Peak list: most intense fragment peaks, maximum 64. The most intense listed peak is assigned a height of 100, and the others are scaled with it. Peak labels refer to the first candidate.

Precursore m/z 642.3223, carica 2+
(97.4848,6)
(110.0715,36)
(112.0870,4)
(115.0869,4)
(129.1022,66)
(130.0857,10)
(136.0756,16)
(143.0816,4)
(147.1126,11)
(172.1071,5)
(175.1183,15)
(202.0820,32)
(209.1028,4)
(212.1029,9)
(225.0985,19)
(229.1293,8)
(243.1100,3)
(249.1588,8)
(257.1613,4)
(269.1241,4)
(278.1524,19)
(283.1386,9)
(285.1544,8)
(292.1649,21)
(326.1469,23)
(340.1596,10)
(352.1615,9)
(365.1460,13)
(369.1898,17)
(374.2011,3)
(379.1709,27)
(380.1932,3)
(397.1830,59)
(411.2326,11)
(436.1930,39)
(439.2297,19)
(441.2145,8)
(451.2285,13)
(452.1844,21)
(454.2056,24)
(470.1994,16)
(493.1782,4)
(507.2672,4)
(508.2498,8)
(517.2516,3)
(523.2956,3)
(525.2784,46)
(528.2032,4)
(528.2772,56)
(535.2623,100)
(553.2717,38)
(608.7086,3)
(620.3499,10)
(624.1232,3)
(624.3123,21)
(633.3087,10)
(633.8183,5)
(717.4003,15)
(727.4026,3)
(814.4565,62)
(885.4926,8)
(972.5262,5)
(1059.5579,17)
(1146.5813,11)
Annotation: {"175.12": "y1 +R", "523.30": "y5", "620.35": "y6 +P", "717.40": "y7 +P", "814.46": "y8 +P", "885.49": "y9 +A", "972.53": "y10 +S", "1059.56": "y11 +S", "1146.58": "y12 +S", "225.10": "b2 +HS", "470.20": "b5 +SSA", "452.18": "b5-H2O", "633.82": "p-NH3++", "292.16": "PPP internal", "110.07": "H immonium", "112.09": "R-NH3 immonium"}
Hits:
#1 HSSSAPPPPPPGR | 0.90
Formula: C56H86N18O17 | Calculated monoisotopic mass: 1282.6418 Da | Error: -9.2 ppm | Explained intensity: 25% | Observed mass: 1282.630 Da | Order taken from the database: P9-G12

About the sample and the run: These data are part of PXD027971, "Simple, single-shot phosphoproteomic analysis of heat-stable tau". The study covers Macaca mulatta and Rattus norvegicus. Experimental condition: material: dorsolateral prefrontal cortex; time: 25.3 years of age; age group: aged; extract: heat-stable fraction, total lysate (unenriched). Digestion: trypsin. Spectra were acquired on Q Exactive.